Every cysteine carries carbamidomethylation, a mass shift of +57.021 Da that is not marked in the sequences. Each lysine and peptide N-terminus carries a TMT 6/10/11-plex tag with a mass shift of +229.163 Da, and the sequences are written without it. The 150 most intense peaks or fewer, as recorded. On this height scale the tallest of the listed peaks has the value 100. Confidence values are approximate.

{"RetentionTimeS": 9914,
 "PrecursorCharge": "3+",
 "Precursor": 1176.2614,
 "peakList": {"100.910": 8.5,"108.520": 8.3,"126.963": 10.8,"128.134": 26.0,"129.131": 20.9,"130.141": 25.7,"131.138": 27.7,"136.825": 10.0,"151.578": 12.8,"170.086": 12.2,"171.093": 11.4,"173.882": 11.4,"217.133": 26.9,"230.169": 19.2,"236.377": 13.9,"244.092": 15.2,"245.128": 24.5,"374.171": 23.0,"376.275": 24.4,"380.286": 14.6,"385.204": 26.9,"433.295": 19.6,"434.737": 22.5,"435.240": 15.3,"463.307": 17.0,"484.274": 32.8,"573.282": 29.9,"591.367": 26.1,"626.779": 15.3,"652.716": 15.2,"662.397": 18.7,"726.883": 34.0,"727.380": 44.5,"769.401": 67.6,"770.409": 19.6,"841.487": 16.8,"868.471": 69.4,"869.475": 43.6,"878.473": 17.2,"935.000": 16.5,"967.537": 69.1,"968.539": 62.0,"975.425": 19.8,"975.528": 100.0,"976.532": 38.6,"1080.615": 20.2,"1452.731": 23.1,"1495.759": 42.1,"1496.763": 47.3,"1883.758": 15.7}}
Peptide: DNNPVVVLENELM[+15.9949]YGVPFEFPSEAQSK 0.99
Molecular formula: C153[13C]8H246N34[15N]2O50S; Calculated monoisotopic mass: 3525.7743 Da; Mass error: -3.4 ppm; Protein: Pyruvate dehydrogenase E1 component subunit beta (PDHB, A0ABI7YSZ8); Residues: 193-219; Taxon: Felis catus; Neutral mass: 3525.762 Da; Stretches of unproven order: D1-N3, P4-V5, E9-V16, P17-F20, S22-E23
Peak identities: 376.275 y1, 463.307 y2, 591.367 y3, 662.397 y4, 878.473 y6, 975.528 y7, 1495.759 y11, 573.282 b3, 769.401 b5, 868.471 b6, 967.537 b7, 1080.615 b8, 217.133 int(PF-CO), 244.092 int(EN), 245.128 int(PF), 374.171 int(PFE), 230.169 intact tag, 128.134 reporter, 129.131 reporter, 130.141 reporter, 131.138 reporter, 770.409 b5 iso1, 869.475 b6 iso1, 968.539 b7 iso1, 976.532 y7 iso1, 1496.763 y11 iso1

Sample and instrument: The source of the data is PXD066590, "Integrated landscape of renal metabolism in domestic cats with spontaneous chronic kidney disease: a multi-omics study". The specimen is from Felis catus. Recorded for this sample: material: kidney cortex. Protein cleavage by trypsin. What were the spectra measured on? Orbitrap Fusion Lumos.